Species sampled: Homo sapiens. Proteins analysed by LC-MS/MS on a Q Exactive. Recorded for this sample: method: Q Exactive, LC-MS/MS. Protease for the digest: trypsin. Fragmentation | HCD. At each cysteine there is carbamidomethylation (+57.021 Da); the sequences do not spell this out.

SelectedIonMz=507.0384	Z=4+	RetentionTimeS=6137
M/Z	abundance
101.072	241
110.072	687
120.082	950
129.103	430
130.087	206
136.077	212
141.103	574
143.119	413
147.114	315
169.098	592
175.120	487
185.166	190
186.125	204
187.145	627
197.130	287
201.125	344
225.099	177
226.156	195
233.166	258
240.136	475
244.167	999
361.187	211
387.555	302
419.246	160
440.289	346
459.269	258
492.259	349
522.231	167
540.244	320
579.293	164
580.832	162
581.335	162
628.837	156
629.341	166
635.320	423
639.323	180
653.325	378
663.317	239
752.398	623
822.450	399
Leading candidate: DISHSIVLPAAVSSAHPVPK
Confidence: 0.90
PTMs: none
Molecular formula: C91H149N25O27
Theoretical neutral mass: 2024.1055 Da
Mass error: +9.4 ppm
Matched intensity: 61%
Backbone bonds with an ion: 8 of 19
From protein: Methionine aminopeptidase 1D, mitochondrial (METAP1D, Q6UB28)
Precursor neutral mass: 2024.124 Da
Stretches of unproven order: D1-S5, P9-V12, S13-H16, P17-V18
Matched peaks:
* 110.07 = H immonium
* 129.10 = y1-H2O
* 130.09 = y1-NH3
* 141.10 = internal PA-CO
* 147.11 = y1
* 169.10 = internal PA
* 197.13 = internal PV
* 201.13 = a2
* 225.10 = internal SH
* 226.16 = y2-H2O
* 240.14 = internal PAA
* 244.17 = y2
* 387.56 = y12^3
* 440.29 = y4
* 522.23 = b5-H2O
* 540.24 = b5
* 580.83 = y12^2
* 581.34 = y12^2+i
* 635.32 = b6-H2O
* 653.33 = b6
* 752.40 = b7
* 822.45 = y8